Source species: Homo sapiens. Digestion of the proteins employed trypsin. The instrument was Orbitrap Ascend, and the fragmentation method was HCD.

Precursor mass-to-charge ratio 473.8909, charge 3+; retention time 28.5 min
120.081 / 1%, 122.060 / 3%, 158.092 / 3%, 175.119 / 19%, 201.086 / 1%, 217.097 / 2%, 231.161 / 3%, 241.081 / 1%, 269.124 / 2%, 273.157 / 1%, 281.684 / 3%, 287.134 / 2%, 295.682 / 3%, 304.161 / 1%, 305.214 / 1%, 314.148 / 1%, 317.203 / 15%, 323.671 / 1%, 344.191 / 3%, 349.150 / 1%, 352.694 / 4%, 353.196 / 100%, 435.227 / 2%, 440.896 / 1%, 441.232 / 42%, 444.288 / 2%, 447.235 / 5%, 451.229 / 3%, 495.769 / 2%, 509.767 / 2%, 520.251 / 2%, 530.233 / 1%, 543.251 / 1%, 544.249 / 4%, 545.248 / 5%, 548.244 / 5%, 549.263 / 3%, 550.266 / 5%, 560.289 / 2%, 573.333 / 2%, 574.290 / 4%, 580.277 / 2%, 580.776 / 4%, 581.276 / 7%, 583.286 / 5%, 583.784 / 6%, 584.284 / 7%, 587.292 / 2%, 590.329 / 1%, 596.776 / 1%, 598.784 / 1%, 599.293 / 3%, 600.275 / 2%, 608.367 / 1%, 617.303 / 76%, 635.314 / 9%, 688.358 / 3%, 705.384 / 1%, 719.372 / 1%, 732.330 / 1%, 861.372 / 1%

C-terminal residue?
Arginine, symbol R.

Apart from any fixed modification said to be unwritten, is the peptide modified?
Yes, as follows: a TMTpro tag on the N-terminus and phosphorylation on S5.

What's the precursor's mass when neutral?
With 1.00728 as the proton mass, (m/z − 1.00728) × 3 = 1418.651 Da.

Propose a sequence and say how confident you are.
1. [+304.2071]-REDPS[+79.9663]FER, probability 0.99

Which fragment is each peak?
120.081 is imm(F), 158.092 is y1-NH3, 175.119 is y1, 231.161 is b1++, 287.134 is y2-NH3, 295.682 is b2++, 304.161 is y2, 305.214 is whole tag, 344.191 is b3-H2O++, 353.196 is b3++, 441.232 is p-H3PO4+++, 451.229 is y3, 509.767 is b6-H3PO4++, 520.251 is y4-H3PO4, 573.333 is b2-NH3, 574.290 is b7-H3PO4++, 617.303 is y5-H3PO4, 688.358 is b3-NH3, 705.384 is b3, 732.330 is y6-H3PO4, 861.372 is y7-H3PO4